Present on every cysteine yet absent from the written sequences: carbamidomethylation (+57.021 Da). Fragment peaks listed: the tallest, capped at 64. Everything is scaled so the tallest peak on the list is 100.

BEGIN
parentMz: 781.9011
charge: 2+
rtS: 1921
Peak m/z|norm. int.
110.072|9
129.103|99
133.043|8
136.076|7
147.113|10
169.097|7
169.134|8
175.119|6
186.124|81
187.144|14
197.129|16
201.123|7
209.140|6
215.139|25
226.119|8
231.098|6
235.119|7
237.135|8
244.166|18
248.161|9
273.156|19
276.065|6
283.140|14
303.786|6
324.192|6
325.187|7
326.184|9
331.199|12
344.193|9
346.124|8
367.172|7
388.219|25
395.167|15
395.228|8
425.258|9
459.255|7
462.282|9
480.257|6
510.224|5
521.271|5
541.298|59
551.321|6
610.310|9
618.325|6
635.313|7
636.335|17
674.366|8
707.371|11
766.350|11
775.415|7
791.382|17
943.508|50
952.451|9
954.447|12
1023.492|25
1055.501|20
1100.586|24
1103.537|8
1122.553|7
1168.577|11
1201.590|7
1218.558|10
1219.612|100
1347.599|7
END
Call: ASGKPVASVMNSWTK [90%]
Modifications: none
Theoretical neutral mass: 1561.7923 Da
Mass error: -3.0 ppm
Intensity explained: 34%
Bond coverage: 10 of 14
Protein: Aminopeptidase (LOC116307796, A0A6P8J852)
Residues: 483-497
Identified fragments: 1219.612: y11, 129.103: y1-H2O, 1023.492: y9, 273.156: internal SGK, 766.350: y6, 147.113: y1, 952.451: y8, 610.310: y11²⁺, 248.161: y2, 326.184: b4-H2O, 344.193: b4, 674.366: y12²⁺, 635.313: y5, 1122.553: y10, 1201.590: y11-H2O, 521.271: y4

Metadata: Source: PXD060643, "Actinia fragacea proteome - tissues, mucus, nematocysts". Taxonomy: Actinia fragacea. Experimental condition: extract: SDT buffer protein extract, trypsin digest. enzyme=trypsin. Instrument = Q Exactive HF; fragmentation = HCD.